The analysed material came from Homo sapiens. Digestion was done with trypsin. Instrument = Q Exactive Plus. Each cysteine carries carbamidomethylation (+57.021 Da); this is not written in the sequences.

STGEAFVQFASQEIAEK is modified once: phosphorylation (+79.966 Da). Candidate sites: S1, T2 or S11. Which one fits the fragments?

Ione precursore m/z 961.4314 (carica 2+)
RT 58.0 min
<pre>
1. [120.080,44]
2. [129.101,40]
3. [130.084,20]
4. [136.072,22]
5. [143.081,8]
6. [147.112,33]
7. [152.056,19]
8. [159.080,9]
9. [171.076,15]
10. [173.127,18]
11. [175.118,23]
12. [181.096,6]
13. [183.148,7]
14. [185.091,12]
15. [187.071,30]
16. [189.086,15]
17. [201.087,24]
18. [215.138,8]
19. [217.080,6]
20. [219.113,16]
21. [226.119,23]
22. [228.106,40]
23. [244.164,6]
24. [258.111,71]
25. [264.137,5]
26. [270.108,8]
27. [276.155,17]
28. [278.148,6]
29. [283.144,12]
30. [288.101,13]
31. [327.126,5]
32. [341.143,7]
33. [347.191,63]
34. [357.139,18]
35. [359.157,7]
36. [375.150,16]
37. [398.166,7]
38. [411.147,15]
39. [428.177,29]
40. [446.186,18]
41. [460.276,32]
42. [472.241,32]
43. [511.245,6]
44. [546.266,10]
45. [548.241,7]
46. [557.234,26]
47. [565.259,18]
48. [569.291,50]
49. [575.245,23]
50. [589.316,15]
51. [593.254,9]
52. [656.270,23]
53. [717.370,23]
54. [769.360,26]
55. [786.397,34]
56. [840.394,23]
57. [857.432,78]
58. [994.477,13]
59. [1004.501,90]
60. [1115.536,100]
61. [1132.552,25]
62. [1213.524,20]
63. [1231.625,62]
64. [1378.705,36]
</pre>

STGEAFVQFAS(+79.97)QEIAEK, with S11 as the site. Ion evidence (b2+ at 189.086, b4+ at 375.150 and b5+ at 446.186) fits S11, not T2. Ion evidence (b2+ at 189.086, b4+ at 375.150 and b5+ at 446.186) fits S11, not S1.

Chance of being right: 99%
Explained peaks: imm. F 120.08 | y1-H2O+ 129.10 | y1-NH3+ 130.08 | y1+ 147.11 | b2-H2O+ 171.08 | int(GE) 187.07 | b2+ 189.09 | int(EA) 201.09 | int(AF) 219.11 | y2+ 276.16 | y3+ 347.19 | b4-H2O+ 357.14 | int(TGEA) 359.16 | b4+ 375.15 | b5-H2O+ 428.18 | b5+ 446.19 | y4+ 460.28 | a6+ 565.26 | b6-H2O+ 575.25 | y5+ 589.32 | b6+ 593.25 | y6+ 717.37 | y7-H3PO4+ 786.40 | y8-H3PO4+ 857.43 | y9-H3PO4+ 1004.50 | y10-H3PO4+ 1132.55 | y11-H3PO4+ 1231.63 | y12-H3PO4+ 1378.71